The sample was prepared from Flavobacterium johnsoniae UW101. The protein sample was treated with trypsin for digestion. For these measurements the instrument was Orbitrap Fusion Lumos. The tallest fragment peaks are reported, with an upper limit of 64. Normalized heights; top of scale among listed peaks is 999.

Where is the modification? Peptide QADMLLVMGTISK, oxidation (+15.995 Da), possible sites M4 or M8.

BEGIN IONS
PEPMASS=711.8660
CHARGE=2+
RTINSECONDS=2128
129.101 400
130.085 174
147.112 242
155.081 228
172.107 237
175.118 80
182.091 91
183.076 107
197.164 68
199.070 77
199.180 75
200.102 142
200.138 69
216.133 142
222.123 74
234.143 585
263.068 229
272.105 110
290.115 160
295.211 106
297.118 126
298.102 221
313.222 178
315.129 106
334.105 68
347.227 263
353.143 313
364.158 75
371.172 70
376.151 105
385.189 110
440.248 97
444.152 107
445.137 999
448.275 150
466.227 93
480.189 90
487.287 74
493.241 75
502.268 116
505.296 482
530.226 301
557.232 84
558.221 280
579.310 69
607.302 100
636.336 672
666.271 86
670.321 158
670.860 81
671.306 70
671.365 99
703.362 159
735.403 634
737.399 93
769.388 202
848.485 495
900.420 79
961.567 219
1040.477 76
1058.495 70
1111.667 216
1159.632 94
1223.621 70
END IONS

The location is M4: QADM[Oxidation]LLVMGTISK. Agreement with y6 at 636.336, y7 at 735.403 and y8 at 848.485 is found for M4 but not for M8.

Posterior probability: 0.99
Peak labels:
* 445.137 = b4-NH3
* 636.336 = y6
* 735.403 = y7
* 234.143 = y2
* 848.485 = y8
* 505.296 = y5
* 129.101 = y1-H2O
* 558.221 = b5-NH3
* 347.227 = y3
* 147.112 = y1
* 172.107 = a2
* 263.068 = internal DM[Oxidation]
* 298.102 = b3-NH3
* 961.567 = y9
* 769.388 = b7-H2O
* 130.085 = y1-NH3
* 290.115 = internal MGT
* 670.321 = b6-H2O
* 448.275 = y4
* 200.102 = b2
* 216.133 = y2-H2O
* 297.118 = b3-H2O
* 272.105 = internal MGT-H2O
* 183.076 = b2-NH3
* 444.152 = b4-H2O
* 315.129 = b3
* 376.151 = internal DM[Oxidation]L
* 1159.632 = y11-CH4SO
* 182.091 = b2-H2O
* 557.232 = b5-H2O
* 900.420 = b8-H2O
* 487.287 = y5-H2O
* 671.306 = b6-NH3
* 1223.621 = y11
* 1058.495 = b10-H2O
* 334.105 = internal ADM[Oxidation]